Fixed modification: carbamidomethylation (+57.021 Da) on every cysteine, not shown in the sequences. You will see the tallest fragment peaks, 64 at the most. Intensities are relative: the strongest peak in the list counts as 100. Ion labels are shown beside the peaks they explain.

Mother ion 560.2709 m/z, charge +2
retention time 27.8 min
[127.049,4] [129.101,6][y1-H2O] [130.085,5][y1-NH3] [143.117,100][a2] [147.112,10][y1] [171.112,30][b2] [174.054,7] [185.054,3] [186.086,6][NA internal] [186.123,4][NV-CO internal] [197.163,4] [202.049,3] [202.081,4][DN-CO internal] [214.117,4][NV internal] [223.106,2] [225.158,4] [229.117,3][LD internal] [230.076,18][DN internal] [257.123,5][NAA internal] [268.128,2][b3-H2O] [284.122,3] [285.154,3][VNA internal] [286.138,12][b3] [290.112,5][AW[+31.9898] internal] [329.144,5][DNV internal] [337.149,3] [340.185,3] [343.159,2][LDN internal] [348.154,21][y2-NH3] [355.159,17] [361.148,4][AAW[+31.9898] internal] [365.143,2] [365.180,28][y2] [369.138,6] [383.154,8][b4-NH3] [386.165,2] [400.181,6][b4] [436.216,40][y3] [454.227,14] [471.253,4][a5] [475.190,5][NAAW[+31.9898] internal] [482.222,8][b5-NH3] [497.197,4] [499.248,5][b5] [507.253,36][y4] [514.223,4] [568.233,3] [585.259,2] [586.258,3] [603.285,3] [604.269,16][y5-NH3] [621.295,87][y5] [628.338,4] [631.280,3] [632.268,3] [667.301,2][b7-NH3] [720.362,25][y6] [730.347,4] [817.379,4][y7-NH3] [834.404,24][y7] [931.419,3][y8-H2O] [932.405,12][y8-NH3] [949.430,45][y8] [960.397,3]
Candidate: GLDNVNAAW[+31.9898]K - 0.90
Chemical formula: C48H74N14O17 | Precursor error: -7.5 ppm | Intensity explained: 84% | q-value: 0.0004 | Protein: Chaperone protein DnaK (dnaK, A5FGL1) | Species: Flavobacterium johnsoniae | Measured neutral mass: 1118.527 Da

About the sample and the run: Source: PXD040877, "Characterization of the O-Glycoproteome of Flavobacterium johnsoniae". The sample material stems from Flavobacterium johnsoniae UW101. Conditions of this sample: strain: UW101; material: soluble fraction; extract: SDS-PAGE gel bands, trypsin digest. The peptides come from proteins digested with trypsin. Instrument for these spectra: Orbitrap Fusion Lumos.